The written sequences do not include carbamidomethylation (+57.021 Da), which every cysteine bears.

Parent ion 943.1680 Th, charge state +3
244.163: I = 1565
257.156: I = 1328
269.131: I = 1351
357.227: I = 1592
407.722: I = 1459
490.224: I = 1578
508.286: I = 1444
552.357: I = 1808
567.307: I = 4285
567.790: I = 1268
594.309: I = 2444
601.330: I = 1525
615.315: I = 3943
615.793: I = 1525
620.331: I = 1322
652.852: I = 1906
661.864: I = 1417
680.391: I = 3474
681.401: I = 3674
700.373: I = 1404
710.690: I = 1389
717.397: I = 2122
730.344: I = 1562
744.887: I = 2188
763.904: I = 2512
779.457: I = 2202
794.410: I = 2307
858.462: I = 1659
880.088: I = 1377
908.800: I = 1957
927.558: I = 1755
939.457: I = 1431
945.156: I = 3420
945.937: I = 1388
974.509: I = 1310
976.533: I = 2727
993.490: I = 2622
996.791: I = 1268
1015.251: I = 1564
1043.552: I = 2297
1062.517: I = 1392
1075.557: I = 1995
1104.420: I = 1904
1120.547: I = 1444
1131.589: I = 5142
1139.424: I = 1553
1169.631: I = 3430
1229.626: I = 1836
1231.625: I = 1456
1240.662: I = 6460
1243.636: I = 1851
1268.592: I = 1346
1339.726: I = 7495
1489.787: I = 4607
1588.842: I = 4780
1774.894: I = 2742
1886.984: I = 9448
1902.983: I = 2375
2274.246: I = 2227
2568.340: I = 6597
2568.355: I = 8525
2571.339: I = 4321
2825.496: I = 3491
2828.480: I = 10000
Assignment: MKPPPKPAEPTGAWVADQFVLYLGSK
Confidence: 90%
Elemental formula: C133H203N31O35S; Calculated monoisotopic mass: 2826.4779 Da; Error: +1.5 ppm; Share of listed intensity explained: 25%; Organism: Mus musculus
Peak annotations: 2568.36 y(24), 1339.73 y(12), 1240.66 y(11), 567.31 y(5), 680.39 y(6), 1169.63 y(10), 976.53 b(9), 794.41 b(15)++, 779.46 y(7), 744.89 b(14)++, 661.86 y(12)-NH3++

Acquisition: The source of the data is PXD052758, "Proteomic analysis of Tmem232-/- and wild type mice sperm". The sample is from Mus musculus. Sample conditions: material: sperm from caudal epididymis; time: 8 weeks old; multiplexed genotypes: Tmem232 knockout and wild type. The peptides come from proteins digested with trypsin. The data come from timsTOF Pro. Charge deconvolution was applied to those fragments whose charge was readable.